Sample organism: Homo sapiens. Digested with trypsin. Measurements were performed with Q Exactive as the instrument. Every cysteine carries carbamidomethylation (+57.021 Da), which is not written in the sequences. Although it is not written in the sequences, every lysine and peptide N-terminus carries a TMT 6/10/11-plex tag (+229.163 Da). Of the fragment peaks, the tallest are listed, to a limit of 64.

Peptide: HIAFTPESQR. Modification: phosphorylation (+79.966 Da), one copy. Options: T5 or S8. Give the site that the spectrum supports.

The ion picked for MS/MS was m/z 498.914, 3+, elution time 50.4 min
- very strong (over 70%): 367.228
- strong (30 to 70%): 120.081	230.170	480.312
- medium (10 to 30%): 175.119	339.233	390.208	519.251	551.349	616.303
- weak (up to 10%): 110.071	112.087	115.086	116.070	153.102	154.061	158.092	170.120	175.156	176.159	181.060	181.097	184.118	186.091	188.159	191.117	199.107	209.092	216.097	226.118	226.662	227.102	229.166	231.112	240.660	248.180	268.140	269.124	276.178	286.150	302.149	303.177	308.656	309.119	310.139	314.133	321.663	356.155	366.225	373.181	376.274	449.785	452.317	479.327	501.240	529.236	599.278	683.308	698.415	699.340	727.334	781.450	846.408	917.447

Assigned site T5: HIAFT[Phospho]PESQR. There is a fit between y3 at 390.208, y4 at 519.251 and y5 at 616.303 and T5, and none between y3 at 390.208, y4 at 519.251 and y5 at 616.303 and S8.

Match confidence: 0.99
Annotation:
imm H	110.071
imm R-NH3	112.087
imm F	120.081
y1-NH3	158.092
y1	175.119
b1++	184.118
internal PE-CO	199.107
internal PE-H2O	209.092
internal SQ	216.097
internal PE	227.102
tag ion	230.170
b2++	240.660
b3++	276.178
y2-NH3	286.150
y2	303.177
y5++	308.656
internal PES	314.133
a1	339.233
b1	367.228
y3-NH3	373.181
y3	390.208
a2	452.317
b2	480.312
y4-H2O	501.240
y4	519.251
b3	551.349
y5-NH3	599.278
y5	616.303
b4	698.415
y6-H3PO4	699.340
b5-H3PO4	781.450
y7-H3PO4	846.408
y8-H3PO4	917.447